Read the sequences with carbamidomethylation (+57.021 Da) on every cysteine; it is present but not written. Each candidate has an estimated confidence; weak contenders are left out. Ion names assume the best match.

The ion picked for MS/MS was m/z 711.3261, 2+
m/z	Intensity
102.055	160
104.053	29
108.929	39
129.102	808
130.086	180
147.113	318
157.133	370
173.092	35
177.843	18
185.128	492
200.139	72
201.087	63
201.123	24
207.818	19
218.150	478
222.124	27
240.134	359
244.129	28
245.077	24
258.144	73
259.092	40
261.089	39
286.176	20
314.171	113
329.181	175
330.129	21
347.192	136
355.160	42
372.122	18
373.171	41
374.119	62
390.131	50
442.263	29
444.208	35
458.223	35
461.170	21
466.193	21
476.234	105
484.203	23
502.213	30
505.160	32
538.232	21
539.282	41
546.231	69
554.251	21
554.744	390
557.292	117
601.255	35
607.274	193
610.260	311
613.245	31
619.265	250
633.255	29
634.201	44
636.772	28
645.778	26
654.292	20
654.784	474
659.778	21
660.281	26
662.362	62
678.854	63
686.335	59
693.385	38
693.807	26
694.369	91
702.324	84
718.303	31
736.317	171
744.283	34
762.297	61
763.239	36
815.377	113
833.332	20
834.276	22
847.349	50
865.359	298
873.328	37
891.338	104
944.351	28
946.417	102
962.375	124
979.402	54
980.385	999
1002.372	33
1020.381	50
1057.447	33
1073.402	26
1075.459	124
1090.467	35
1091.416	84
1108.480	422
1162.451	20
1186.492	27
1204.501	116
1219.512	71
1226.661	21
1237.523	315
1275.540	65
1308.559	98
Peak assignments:
147.113,y(1)
218.150,y(2)
347.192,y(3)
476.234,y(4)
607.274,y(5)
736.317,y(6)
865.359,y(7)
980.385,y(8)
1108.480,y(9)
554.744,y(9)^2
1237.523,y(10)
619.265,y(10)^2
1308.559,y(11)
654.784,y(11)^2
185.128,b(2)
314.171,b(3)
442.263,b(4)
557.292,b(5)
686.335,b(6)
815.377,b(7)
946.417,b(8)
1075.459,b(9)
538.232,b(9)^2
1204.501,b(10)
1275.540,b(11)
129.102,y(1)-18
130.086,y(1)-17
200.139,y(2)-18
201.123,y(2)-17
329.181,y(3)-18
458.223,y(4)-18
718.303,y(6)-18
847.349,y(7)-18
962.375,y(8)-18
1090.467,y(9)-18
546.231,y(9)-17^2
1219.512,y(10)-18
610.260,y(10)-18^2
645.778,y(11)-18^2
539.282,b(5)-18
1057.447,b(9)-18
1186.492,b(10)-18
157.133,a(2)
286.176,a(3)
702.324,prec-18^2
173.092,AE-28 internal
201.087,AE internal
240.134,EK-18 internal
244.129,KD internal
245.077,DE internal
258.144,EK internal
259.092,EE internal
261.089,EM internal
330.129,EQ[Deamidated]A internal
355.160,EKD-18 internal
372.122,EEM-18 internal
373.171,EKD internal
374.119,DEE internal
390.131,EEM internal
444.208,AEKD internal
461.170,MEQ[Deamidated]A internal
502.213,EKDE internal
505.160,DEEM internal
102.055,immonium E
104.053,immonium M
Top hit: LAEKDEEMEQ[Deamidated]AK (confidence 0.99)
Modifications: deamidation on Q10
Molecular formula: C58H96N14O25S
Monoisotopic mass: 1420.6392 Da
Intensity explained: 88%
Precursor neutral mass: 1420.638 Da
Order taken from the database: none

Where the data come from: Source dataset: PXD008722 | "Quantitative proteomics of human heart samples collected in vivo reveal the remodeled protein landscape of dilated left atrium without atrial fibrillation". This one is from Homo sapiens. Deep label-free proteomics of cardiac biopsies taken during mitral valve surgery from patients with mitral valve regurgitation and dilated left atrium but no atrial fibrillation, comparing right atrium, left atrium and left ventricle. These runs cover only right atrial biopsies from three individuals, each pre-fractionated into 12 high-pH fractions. Experimental condition: material: right atrium biopsy; clinical group: mitral valve regurgitation; fraction: 4. Peptides were generated by digestion with trypsin. Which instrument and fragmentation? Q Exactive and HCD.